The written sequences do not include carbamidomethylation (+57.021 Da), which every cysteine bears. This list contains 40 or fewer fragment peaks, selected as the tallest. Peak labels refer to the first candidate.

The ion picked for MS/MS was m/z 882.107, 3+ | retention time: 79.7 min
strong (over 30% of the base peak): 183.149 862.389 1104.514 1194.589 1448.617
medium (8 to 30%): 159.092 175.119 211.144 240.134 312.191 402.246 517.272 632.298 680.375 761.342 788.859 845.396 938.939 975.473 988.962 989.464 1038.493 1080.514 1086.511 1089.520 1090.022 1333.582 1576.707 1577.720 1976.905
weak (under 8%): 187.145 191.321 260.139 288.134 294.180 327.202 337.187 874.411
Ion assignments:
175.119 y1
402.246 y3
517.272 y4
632.298 y5
761.342 y6
862.389 y7
975.473 y8
1104.514 y9
1333.582 y11
1448.617 y12
1576.707 y13
788.859 y13 2+
845.396 y14 2+
1976.905 y16
988.962 y16 2+
1038.493 y17 2+
1086.511 y9-H2O
1080.514 y18-NH3 2+
240.134 b3-H2O
337.187 b4-H2O
183.149 internal LP-CO
211.144 internal LP
260.139 internal TW-CO
288.134 internal TW
294.180 internal PIT-H2O
312.191 internal PIT
159.092 W immonium
989.464 y16 2+ M+1
1577.720 y13 M+1
Best match: GSLPITVTWLKDNDEITEDDNIR
P(correct): 99%
Close rivals: n/a
Explained intensity: 85%
Backbone bonds with an ion: 14 of 22
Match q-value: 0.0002
Organism: Mus musculus
Observed mass: 2643.299 Da

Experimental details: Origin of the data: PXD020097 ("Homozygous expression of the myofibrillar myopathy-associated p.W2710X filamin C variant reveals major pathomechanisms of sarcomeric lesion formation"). Sample species: Mus musculus. Sample conditions: material: soleus muscle fiber sarcoplasm, laser-microdissected; extract: tryptic digest. Protein cleavage by trypsin. Instrument of acquisition: Q Exactive.